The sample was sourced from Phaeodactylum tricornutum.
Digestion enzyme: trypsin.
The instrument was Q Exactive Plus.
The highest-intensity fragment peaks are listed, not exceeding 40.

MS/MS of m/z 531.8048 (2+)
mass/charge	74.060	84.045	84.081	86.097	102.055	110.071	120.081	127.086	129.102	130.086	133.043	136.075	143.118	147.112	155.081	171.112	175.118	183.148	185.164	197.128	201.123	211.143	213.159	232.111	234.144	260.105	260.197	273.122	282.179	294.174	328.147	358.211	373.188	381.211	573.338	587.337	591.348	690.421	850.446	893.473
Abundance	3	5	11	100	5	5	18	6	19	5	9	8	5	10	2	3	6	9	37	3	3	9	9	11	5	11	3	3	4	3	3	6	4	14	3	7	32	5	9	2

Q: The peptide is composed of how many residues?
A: It has 9 residues.

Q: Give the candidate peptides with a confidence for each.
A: IVC[+57.0215]VPIFSK
Estimated probability: 99%
Not ruled out: none found

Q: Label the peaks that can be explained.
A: 147.112 y1 +K; 234.144 y2 +S; 381.211 y3 +F; 591.348 y5 +PI; 690.421 y6 +V; 850.446 y7 +C[+57.0215]; 213.159 b2 +IV; 373.188 b3 +C[+57.0215]; 129.102 y1-18; 130.086 y1-17; 573.338 y5-18; 185.164 a2; 183.148 int PI-28; 197.128 int VP; 211.143 int PI; 232.111 int VC[+57.0215]-28; 260.105 int VC[+57.0215]; 358.211 int PIF; 84.081 Imm-K-17; 86.097 Imm-L/I; 120.081 Imm-F; 133.043 Imm-C(cam)

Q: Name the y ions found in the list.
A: y1, y2, y3, y5, y6 and y7.

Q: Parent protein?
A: protein-synthesizing GTPase (PHATRDRAFT_42307, B7GB16), residues 291 to 299.

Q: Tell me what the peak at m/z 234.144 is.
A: The ion observed at m/z 234.144 is y2. It represents the last 2 residues (SK), charge 1+.

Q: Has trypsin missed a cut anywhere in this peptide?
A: Zero missed sites.